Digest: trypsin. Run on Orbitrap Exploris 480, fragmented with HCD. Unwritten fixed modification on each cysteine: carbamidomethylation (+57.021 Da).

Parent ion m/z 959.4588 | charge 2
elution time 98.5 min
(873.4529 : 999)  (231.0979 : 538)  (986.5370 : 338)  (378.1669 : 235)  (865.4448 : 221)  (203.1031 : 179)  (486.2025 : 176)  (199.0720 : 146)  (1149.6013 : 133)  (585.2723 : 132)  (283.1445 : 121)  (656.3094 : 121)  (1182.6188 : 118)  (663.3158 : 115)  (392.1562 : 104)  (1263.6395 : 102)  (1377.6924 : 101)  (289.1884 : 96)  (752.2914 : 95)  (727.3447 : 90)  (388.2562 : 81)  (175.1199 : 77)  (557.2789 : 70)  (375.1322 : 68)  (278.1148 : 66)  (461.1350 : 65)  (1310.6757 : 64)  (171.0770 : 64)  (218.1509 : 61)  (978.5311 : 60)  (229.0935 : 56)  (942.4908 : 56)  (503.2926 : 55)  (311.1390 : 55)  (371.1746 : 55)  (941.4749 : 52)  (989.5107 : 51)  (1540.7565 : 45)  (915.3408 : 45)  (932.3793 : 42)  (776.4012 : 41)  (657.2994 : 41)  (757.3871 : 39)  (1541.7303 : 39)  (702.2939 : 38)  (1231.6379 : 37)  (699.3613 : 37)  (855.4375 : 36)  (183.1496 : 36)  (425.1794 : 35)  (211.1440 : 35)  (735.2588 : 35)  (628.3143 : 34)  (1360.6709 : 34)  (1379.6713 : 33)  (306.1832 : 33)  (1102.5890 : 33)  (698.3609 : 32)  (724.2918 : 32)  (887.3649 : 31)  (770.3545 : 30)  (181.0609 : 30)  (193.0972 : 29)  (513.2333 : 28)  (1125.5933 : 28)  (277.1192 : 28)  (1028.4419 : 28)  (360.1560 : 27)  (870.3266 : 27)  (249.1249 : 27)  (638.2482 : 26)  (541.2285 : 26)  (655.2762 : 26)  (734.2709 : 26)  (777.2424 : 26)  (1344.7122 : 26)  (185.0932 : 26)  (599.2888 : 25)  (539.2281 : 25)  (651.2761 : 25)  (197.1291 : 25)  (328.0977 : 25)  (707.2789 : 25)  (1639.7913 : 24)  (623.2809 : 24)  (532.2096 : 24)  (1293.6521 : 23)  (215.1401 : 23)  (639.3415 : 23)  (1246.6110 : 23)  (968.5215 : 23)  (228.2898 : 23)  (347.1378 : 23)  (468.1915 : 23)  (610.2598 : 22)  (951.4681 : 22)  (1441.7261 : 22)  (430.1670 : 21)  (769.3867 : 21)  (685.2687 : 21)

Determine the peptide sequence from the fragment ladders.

Converting the precursor at m/z 959.4588 (2+) to neutral mass gives 1916.903 Da.

Series: y; read from: C-terminus; start: water plus a proton (19.018):
y2 218.1509: +199.1331 = possibly A + K
y3 289.1884: +71.0375 = A
y4 388.2562: +99.0678 = V
y6 663.3158: +275.0596 = possibly C(+57.02) + D
y7 776.4012: +113.0854 = L/I
y8 873.4529: +97.0517 = P
y9 986.5370: +113.0841 = L/I
y10 1149.6013: +163.0643 = Y
y11 1263.6395: +114.0382 = N
y12 1377.6924: +114.0529 = N
y13 1540.7565: +163.0641 = Y
From the last y ion up to MH+: 377.15 = unidentified residues

b series read N-terminus first; origin at a proton (1.007):
b2 231.0979: +230.0906 = possibly E + T, or M + V
b3 378.1669: +147.0690 = F
b4 541.2285: +163.0616 = Y
b5 655.2762: +114.0477 = N
b7 932.3793: +277.1031 = possibly N + Y

Partial sequence: {230.0906}FYNNYLPL{275.0596}VA{199.1331}. L stands for leucine or isoleucine, which have the same mass.

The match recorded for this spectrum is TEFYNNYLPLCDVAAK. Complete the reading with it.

230.0906 = TE (calculated 230.090)
275.0596 = C(cam)D (calculated 275.058)
199.1331 = AK (calculated 199.132)
The whole peptide comes to 1916.898 Da, against 1916.903 measured.

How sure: almost certain, 99%
Annotation:
218.1509 y2
289.1884 y3
388.2562 y4
663.3158 y6
776.4012 y7
873.4529 y8
986.5370 y9
1149.6013 y10
1263.6395 y11
1377.6924 y12
1540.7565 y13
231.0979 b2
378.1669 b3
541.2285 b4
655.2762 b5
932.3793 b7
855.4375 y8-H2O
968.5215 y9-H2O
1246.6110 y11-NH3
1360.6709 y12-NH3
360.1560 b3-H2O
638.2482 b5-NH3
752.2914 b6-NH3
1028.4419 b8-NH3
203.1031 a2
513.2333 a4
183.1496 internal LP-CO
211.1440 internal LP
229.0935 internal NN
249.1249 internal EF-CO
277.1192 internal EF
278.1148 internal YN
283.1445 internal FY-CO
311.1390 internal FY
371.1746 internal PLC
375.1322 internal CDV
392.1562 internal YNN
486.2025 internal PLCD
539.2281 internal FYNN
585.2723 internal PLCDV
656.3094 internal PLCDVA